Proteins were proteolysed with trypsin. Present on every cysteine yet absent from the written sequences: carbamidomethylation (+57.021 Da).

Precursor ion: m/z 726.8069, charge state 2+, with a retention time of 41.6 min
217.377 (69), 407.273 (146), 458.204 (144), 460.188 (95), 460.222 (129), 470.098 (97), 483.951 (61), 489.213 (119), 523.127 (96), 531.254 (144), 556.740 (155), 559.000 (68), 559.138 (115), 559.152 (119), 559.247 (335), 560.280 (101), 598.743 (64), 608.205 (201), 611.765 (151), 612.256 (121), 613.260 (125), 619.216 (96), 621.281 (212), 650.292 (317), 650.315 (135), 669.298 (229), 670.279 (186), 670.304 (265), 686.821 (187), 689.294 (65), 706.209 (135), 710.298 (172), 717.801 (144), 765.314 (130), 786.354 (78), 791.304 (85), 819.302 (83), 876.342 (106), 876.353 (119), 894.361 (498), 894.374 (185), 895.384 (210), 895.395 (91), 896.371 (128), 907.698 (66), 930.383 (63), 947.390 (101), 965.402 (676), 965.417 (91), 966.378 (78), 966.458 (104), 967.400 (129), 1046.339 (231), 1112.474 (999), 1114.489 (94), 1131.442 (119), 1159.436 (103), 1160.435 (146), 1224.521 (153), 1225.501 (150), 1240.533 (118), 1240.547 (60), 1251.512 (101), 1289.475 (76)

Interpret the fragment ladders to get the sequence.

The 2+ precursor ion, m/z 726.8069, has neutral mass 1451.599 Da.

From the C-terminus, the y series, with water plus one proton (19.018) as its origin:
y(n) 407.273: +388.255 = unidentified residues
y(n) 650.292: +243.019 = Y(+79.97)
y(n) 765.314: +115.022 = D
y(n) 894.361: +129.047 = E
y(n) 965.402: +71.041 = A
y(n) 1112.474: +147.072 = F
y(n) 1240.533: +128.059 = Q
Step from the last y ion to MH+: 212.07 = a mass that would fit D + P

Starting from a proton (1.007), the b series reads from the N-terminus:
b(n) 559.247: +558.240 = unidentified residues
b(n) 1046.339: +487.092 = unidentified residues
b(n) 1159.436: +113.097 = L/I
MH+ - H2O - last b ion: 275.16 = a mass that would fit F + K

These steps get as far as [212.07]QFAEDY(+79.97)L[275.16], leaving the gaps open. Read L as L or I.

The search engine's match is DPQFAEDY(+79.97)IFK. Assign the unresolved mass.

212.07 Da is DP, whose residues add up to 212.080.
275.16 Da is FK, whose residues add up to 275.163.
Peptide mass: 1451.601 Da (calculated).

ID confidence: 99%
Interpreted peaks:
407.273	y3
531.254	a5
556.740	y8++
559.247	b5
611.765	y9-H2O++
612.256	y9-NH3++
619.216	internal DY(+79.97)IF
650.292	y4
669.298	y10++
670.279	b6-H2O
717.801	precursor-H2O++
765.314	y5
876.353	y6-H2O
894.361	y6
947.390	y7-H2O
965.402	y7
1046.339	b8
1112.474	y8
1131.442	a9
1159.436	b9
1160.435	b9 iso1
1240.533	y9
1289.475	b10-NH3